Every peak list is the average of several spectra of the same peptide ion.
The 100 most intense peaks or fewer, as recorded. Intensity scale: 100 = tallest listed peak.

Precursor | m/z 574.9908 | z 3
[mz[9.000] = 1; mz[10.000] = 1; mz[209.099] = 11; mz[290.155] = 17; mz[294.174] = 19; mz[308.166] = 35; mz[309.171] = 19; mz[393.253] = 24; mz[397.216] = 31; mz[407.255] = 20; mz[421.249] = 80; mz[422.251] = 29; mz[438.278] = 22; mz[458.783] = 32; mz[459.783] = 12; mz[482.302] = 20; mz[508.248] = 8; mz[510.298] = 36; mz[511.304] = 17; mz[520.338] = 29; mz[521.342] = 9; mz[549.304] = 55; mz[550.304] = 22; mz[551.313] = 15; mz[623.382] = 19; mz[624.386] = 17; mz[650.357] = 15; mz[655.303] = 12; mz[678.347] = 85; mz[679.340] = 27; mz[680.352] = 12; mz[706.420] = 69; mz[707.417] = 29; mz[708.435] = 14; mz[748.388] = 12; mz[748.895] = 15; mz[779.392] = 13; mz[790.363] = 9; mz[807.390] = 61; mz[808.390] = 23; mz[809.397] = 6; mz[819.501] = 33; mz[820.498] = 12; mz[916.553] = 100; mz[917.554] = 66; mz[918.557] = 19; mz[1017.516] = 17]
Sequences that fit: {"HAVIQEEPLWIIFK": 0.99}
Ions assigned: 294.17 [y2] | 407.26 [y3] | 520.34 [y4] | 706.42 [y5] | 819.50 [y6] | 916.55 [y7] | 458.78 [y7²⁺] | 209.10 [b2] | 308.17 [b3] | 421.25 [b4] | 549.30 [b5] | 678.35 [b6] | 807.39 [b7] | 1017.52 [b9] | 290.16 [b3-H2O] | 790.36 [b7-NH3] | 393.25 [a4] | 650.36 [a6] | 779.39 [a7] | 397.22 [int. PLW] | 510.30 [int. PLWI] | 623.38 [int. PLWII] | 422.25 [b4 13C] | 511.30 [int. PLWI 13C] | 521.34 [y4 13C] | 550.30 [b5 13C] | 551.31 [b5 13C2] | 679.34 [b6 13C] | 680.35 [b6 13C2] | 707.42 [y5 13C] | 808.39 [b7 13C] | 809.40 [b7 13C2] | 820.50 [y6 13C] | 917.55 [y7 13C] | 918.56 [y7 13C2]

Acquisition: Sample species: Zea mays. Peptide fragmentation: CID.